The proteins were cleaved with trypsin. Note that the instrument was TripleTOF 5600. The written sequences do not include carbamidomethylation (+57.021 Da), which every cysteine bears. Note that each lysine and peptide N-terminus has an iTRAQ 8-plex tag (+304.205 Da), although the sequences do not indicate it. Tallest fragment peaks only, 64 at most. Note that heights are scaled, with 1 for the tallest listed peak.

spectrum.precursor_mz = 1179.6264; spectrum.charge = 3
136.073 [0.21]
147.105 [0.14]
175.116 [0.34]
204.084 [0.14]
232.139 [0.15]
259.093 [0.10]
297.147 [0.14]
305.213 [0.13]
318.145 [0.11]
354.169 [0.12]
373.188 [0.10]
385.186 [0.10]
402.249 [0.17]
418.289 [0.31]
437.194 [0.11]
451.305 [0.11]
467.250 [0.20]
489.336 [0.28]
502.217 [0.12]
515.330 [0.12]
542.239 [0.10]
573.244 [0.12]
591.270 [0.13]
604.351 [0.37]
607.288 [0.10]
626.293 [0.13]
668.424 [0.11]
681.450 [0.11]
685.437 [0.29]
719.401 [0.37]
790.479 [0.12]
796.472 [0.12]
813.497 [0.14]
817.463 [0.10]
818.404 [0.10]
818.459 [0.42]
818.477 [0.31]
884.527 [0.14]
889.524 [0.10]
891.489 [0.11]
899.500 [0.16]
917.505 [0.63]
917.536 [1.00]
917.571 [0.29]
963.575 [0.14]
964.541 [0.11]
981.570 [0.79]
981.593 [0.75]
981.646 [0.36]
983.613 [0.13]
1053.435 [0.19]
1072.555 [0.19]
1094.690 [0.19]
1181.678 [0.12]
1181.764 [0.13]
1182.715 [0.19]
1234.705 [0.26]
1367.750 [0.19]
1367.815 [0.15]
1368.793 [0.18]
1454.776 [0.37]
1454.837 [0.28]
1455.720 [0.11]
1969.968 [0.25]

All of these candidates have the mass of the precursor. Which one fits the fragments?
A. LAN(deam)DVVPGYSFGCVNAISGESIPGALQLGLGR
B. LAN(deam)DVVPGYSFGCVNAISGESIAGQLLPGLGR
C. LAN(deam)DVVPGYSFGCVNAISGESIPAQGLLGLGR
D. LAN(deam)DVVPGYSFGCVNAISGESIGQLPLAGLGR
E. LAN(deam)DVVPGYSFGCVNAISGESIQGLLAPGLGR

Choice C (LAN(deam)DVVPGYSFGCVNAISGESIPAQGLLGLGR).

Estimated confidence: 99%
Fragment matches: 917.536: b6 | 981.593: y10 | 917.505: y19-H2O(2+) | 818.459: b5 | 719.401: b4 | 604.351: b3 | 1454.776: y15 | 175.116: y1 | 418.289: b1 | 685.437: y7 | 489.336: b2 | 1969.968: b16 | 136.073: imm(Y) | 1367.750: y14 | 402.249: y4 | 899.500: b6-H2O | 232.139: y2 | 813.497: y8 | 884.527: y9 | 305.213: cleaved tag | 1181.678: y12 | 515.330: y5 | 796.472: y8-NH3 | 964.541: y10-NH3 | 318.145: int PGY